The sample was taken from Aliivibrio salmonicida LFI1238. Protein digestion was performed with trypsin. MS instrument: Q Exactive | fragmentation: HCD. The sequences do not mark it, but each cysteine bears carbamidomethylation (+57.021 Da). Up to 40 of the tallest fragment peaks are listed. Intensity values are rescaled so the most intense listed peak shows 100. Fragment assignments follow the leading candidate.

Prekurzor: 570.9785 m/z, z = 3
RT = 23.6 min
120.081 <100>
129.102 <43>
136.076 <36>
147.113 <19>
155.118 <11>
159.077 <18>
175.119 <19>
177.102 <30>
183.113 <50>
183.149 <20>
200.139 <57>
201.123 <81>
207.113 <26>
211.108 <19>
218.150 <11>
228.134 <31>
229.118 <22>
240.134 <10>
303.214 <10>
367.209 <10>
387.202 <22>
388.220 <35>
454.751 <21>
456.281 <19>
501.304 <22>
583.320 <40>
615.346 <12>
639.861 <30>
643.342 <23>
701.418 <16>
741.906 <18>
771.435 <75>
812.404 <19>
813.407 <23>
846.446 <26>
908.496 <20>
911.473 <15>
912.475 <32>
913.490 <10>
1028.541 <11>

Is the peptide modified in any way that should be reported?
No modification to report.

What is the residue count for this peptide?
15 amino acid residues.

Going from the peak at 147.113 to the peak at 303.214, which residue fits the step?
It works out to 156.101, which fits arginine (R) (residue mass 156.101).

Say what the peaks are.
y1: 147.113
y2: 303.214
y6: 771.435
y7: 908.496
y7 2+: 454.751
y10 2+: 583.320
y11 2+: 639.861
y13 2+: 741.906
b2: 229.118
y1-H2O: 129.102
b2-H2O: 211.108
a2: 201.123
internal GT: 159.077
immonium F: 120.081

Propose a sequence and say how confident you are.
EVGFIGTVHPELERK
Match confidence: near certain, 99%

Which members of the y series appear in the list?
y1, y2, y6, y7, y10, y11 and y13.